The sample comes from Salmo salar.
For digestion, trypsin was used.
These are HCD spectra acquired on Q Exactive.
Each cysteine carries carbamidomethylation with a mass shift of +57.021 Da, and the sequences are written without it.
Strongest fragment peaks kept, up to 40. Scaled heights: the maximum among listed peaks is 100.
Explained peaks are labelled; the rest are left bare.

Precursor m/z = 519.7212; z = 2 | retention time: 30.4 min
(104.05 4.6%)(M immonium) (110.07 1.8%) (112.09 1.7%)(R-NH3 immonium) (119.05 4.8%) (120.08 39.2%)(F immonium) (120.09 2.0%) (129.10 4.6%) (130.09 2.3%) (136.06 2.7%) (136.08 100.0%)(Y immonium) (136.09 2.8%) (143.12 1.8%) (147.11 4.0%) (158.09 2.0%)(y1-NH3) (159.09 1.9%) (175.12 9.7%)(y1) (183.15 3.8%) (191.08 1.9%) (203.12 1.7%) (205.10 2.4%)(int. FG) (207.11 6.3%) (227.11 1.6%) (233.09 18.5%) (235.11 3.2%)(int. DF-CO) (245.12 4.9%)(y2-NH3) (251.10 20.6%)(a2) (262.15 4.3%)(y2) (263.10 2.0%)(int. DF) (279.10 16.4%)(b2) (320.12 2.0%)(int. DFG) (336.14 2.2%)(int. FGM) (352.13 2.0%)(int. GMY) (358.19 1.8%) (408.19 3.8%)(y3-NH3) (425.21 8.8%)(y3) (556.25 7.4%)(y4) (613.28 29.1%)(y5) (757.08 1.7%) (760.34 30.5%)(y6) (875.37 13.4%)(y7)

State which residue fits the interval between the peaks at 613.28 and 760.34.
The gap amounts to 147.06; the matching residue is phenylalanine (F) at residue mass 147.07.

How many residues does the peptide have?
Its length is 8 residues.

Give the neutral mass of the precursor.
The neutral mass is 1037.428 Da, from (m/z − 1.00728) × 2.

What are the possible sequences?
YDFGMYSR
Confidence: 0.99

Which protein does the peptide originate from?
Complement component C8 alpha chain (c8a, A0A1S3LZ65), residues 352 to 359.

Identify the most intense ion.
m/z: 136.08 | Ion: Y immonium | Description: the immonium ion of tyrosine